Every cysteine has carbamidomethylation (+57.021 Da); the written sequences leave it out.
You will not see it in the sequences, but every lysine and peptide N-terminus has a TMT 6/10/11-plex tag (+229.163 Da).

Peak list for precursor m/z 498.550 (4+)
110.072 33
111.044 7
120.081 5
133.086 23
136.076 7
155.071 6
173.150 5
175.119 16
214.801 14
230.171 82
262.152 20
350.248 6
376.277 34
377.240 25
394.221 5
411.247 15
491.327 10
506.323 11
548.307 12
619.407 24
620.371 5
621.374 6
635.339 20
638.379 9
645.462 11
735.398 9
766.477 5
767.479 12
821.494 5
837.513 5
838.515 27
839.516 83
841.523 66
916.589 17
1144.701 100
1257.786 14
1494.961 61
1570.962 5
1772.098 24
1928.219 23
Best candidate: LSKELDLVSHHVR [99%]
Modifications: only the fixed ones | Theoretical neutral mass: 1990.1729 Da | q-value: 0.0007 | Measured neutral mass: 1990.171 Da
Identified fragments:
  1144.701 b(6)
  230.171 tag ion
  110.072 imm. H
  635.339 y(5)
  916.589 b(4)
  175.119 y(1)
  411.247 y(3)
  1257.786 b(7)
  548.307 y(4)
  394.221 y(3)-NH3

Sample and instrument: The specimen is from Homo sapiens. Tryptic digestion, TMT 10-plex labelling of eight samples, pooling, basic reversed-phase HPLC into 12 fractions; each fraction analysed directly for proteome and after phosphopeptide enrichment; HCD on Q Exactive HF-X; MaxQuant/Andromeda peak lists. Sample conditions: strain: iPSC line with NKX2-1 GFP and SFTPC tdTomato reporters; material: iPSC-derived alveolar epithelial type 2 cells; genotype: doxycycline-inducible KRAS G12D in AAVS1; extract: whole proteome; tmt mix: doxycycline vs vehicle. Proteolysis was carried out with trypsin. Instrument used: Q Exactive HF-X. The software merged each recognised isotope cluster into one peak at charge 1.